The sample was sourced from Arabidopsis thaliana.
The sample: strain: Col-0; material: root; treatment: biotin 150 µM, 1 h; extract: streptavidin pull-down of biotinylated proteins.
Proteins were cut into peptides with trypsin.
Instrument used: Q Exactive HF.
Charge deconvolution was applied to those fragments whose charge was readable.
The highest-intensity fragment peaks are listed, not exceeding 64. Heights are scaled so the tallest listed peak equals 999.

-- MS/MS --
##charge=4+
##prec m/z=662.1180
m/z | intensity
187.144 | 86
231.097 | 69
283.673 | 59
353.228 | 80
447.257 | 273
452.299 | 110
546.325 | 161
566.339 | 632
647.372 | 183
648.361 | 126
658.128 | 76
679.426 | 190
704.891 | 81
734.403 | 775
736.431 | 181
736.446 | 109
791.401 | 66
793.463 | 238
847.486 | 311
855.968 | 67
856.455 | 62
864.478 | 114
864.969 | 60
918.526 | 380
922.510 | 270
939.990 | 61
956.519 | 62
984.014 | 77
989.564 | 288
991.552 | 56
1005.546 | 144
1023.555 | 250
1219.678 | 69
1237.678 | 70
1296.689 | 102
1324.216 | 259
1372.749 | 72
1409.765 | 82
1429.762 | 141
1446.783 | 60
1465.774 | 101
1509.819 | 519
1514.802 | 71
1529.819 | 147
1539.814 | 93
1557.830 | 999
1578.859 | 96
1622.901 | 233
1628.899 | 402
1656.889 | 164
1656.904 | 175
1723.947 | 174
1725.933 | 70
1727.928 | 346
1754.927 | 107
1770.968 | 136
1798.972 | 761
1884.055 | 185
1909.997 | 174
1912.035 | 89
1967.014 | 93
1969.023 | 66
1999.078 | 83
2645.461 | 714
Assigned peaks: -
Suggested sequence: unidentified
Neutral mass: 2644.443 Da